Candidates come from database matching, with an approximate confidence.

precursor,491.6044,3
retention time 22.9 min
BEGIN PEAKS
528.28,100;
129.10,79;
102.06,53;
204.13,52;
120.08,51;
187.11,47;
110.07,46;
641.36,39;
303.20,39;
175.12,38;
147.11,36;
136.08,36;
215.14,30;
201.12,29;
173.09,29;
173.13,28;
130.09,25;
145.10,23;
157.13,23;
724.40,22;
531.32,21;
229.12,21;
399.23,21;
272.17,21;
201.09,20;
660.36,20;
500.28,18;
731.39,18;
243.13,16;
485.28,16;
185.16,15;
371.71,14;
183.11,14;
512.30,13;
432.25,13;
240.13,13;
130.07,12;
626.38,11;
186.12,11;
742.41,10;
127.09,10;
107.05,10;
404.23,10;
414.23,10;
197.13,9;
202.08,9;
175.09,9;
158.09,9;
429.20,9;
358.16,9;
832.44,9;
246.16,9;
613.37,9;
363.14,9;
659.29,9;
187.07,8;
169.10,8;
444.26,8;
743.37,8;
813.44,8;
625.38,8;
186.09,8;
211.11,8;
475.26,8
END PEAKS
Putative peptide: RIEEITAEVEVGK (confidence 99%)
Modified residues: none; Monoisotopic mass: 1471.7882 Da; Mass error: +2.1 ppm; Share of listed intensity explained: 52%; Bond coverage: 10 of 12; Protein: Polyribonucleotide nucleotidyltransferase (pnp, B6ENE6); Organism: Aliivibrio salmonicida; Order not shown by the fragments: R1-E3
Fragment matches:
ion	m/z
b4	528.28
y1-H2O	129.10
imm. E	102.06
y2	204.13
y2-NH3	187.11
b5	641.36
y3	303.20
y1	147.11
y1-NH3	130.09
b6-H2O	724.40
y5	531.32
b3	399.23
y6	660.36
a4	500.28
y7	731.39
b6^2	371.71
y4	432.25
y2-H2O	186.12
b6	742.41
b2-NH3^2	127.09
y4-H2O	414.23
internal-AEVE	429.20
internal-EVE	358.16
y8	832.44
a5	613.37
b7	813.44

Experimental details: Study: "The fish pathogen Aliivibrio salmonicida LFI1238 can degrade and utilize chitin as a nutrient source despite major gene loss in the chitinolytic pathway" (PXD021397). The material is from Aliivibrio salmonicida LFI1238. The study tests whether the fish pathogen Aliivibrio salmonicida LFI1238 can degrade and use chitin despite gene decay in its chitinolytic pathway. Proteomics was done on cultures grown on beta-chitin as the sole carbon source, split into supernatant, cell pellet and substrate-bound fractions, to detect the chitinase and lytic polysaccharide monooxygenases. Recorded for this sample: strain: LFI1238; medium: minimal medium with 1% beta-chitin as sole carbon source; time: mid-exponential phase. Enzyme used for proteolysis: trypsin. MS/MS on Q Exactive, fragmentation by HCD.